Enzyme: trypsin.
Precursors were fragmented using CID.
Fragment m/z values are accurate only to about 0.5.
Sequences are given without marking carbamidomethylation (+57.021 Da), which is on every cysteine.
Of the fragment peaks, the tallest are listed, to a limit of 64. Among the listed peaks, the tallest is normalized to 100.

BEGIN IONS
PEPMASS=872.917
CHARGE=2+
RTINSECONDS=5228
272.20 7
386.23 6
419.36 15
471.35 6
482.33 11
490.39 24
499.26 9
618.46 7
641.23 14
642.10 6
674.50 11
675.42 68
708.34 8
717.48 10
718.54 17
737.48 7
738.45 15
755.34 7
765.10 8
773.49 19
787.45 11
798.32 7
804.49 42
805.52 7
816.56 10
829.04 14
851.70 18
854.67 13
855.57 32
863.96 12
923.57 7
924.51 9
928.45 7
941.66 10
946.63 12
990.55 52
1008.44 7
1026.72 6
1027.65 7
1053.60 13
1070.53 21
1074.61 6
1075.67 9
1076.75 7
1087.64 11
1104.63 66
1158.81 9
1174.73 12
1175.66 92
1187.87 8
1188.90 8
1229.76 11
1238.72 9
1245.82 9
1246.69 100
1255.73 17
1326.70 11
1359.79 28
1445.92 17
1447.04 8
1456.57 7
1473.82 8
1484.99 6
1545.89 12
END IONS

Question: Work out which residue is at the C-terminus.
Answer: Arginine, i.e. R.

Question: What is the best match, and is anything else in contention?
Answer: {"AQGEIAANWEGQAFSR(+10)": "99%"}

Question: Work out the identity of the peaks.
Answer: 272.20 is y2, 386.23 is b4, 419.36 is y3, 471.35 is a5, 482.33 is b5-NH3, 490.39 is y4, 499.26 is b5, 618.46 is y5, 675.42 is y6, 737.48 is b8-H2O, 738.45 is b8-NH3, 755.34 is b8, 773.49 is y14²⁺, 787.45 is y7-NH3, 804.49 is y7, 805.52 is y7 isotope, 863.96 is p-H2O²⁺, 923.57 is b9-H2O, 924.51 is b9-NH3, 941.66 is b9, 990.55 is y8, 1053.60 is b10-NH3, 1070.53 is b10, 1087.64 is y9-NH3, 1104.63 is y9, 1175.66 is y10, 1229.76 is y11-NH3, 1238.72 is b12-NH3, 1246.69 is y11, 1255.73 is b12, 1326.70 is b13, 1359.79 is y12, 1473.82 is b14, 1545.89 is y14

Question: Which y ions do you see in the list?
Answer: y2, y3, y4, y5, y6, y7, y8, y9, y10, y11, y12 and y14.

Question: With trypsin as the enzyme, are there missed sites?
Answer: Zero.